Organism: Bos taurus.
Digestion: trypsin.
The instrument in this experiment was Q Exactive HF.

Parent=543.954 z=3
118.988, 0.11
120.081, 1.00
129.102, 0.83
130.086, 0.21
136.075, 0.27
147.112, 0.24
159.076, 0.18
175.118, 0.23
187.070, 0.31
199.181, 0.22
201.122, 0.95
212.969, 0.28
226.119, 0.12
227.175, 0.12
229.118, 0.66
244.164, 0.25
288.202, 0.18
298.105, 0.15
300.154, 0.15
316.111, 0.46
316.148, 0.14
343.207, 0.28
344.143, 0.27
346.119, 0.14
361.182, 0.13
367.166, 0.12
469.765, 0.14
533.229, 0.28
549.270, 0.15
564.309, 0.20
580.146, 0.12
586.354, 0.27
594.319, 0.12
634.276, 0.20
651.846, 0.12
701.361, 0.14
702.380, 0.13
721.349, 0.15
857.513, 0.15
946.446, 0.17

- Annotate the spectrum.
  175.118 -> y1 | 361.182 -> y3 | 533.229 -> y5 | 634.276 -> y6 | 946.446 -> y9 | 594.319 -> y11^2 | 651.846 -> y12^2 | 701.361 -> y13^2 | 229.118 -> b2 | 201.122 -> a2

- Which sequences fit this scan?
  DLVDKLQALTGDEGR (confidence 99%)

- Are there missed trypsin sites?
  Total missed: 1 (after K5).

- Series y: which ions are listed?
  y1, y3, y5, y6, y9, y11, y12 and y13.

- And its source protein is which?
  Anamorsin (CIAPIN1, Q5EAC7), residues 27 to 41.